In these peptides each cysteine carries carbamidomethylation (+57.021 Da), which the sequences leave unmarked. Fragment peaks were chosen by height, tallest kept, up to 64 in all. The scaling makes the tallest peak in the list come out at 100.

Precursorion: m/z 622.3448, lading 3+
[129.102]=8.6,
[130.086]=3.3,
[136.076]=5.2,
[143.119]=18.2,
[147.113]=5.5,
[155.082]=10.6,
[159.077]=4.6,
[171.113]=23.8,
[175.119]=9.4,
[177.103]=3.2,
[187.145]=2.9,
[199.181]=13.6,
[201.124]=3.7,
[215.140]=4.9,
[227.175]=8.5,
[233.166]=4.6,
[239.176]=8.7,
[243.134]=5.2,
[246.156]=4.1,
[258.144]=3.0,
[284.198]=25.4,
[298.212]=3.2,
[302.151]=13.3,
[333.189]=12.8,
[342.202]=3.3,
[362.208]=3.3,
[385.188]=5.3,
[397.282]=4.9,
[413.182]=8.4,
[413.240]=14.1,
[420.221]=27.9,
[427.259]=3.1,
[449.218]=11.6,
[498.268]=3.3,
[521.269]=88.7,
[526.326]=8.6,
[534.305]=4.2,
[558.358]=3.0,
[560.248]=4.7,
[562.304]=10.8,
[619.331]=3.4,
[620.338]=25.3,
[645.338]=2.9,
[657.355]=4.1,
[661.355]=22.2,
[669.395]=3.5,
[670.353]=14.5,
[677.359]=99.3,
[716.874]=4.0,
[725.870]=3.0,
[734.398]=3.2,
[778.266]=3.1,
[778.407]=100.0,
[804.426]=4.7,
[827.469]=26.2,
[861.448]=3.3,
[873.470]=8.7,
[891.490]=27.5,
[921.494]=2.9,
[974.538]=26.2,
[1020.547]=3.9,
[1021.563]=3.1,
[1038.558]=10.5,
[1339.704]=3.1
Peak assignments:
| m/z | ion |
|---|---|
| 175.12 | y1 |
| 246.16 | y2 |
| 333.19 | y3 |
| 420.22 | y4 |
| 521.27 | y5 |
| 620.34 | y6 |
| 677.36 | y7 |
| 778.41 | y8 |
| 891.49 | y9 |
| 1038.56 | y10 |
| 1339.70 | y13 |
| 670.35 | y13^2 |
| 171.11 | b2 |
| 284.20 | b3 |
| 397.28 | b4 |
| 526.33 | b5 |
| 827.47 | b8 |
| 974.54 | b9 |
| 1020.55 | y10-H2O |
| 661.36 | y13-H2O^2 |
| 725.87 | y14-H2O^2 |
| 143.12 | a2 |
| 155.08 | int PG |
| 159.08 | int TG |
| 187.15 | int LT-CO |
| 199.18 | int II-CO |
| 201.12 | int VT |
| 215.14 | int LT |
| 227.18 | int II |
| 243.13 | int IE |
| 258.14 | int TGV |
| 298.21 | int AII |
| 302.15 | int PGF |
| 362.21 | int FLT |
| 427.26 | int AIIE |
| 449.22 | int PGFF |
| 562.30 | int PGFFL |
Peptide call: VAIIEPGFFLTGVTSSAR 99%
Formula: C86H137N21O25
Mass error: +1.7 ppm
Matched intensity: 84%
Backbone bonds with an ion: 14 of 17
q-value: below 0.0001
Residues whose order the peaks leave open: V1-A2, P6-F8

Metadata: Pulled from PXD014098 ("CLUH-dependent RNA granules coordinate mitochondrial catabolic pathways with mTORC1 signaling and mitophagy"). Species of origin: Mus musculus. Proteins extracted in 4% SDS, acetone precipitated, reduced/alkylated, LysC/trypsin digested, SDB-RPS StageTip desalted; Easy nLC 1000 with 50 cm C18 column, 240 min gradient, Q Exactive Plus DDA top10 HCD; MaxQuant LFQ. The sample: material: primary hepatocytes; genotype: liver-specific Cluh knockout. The digestion used trypsin. Ions fragmented via HCD.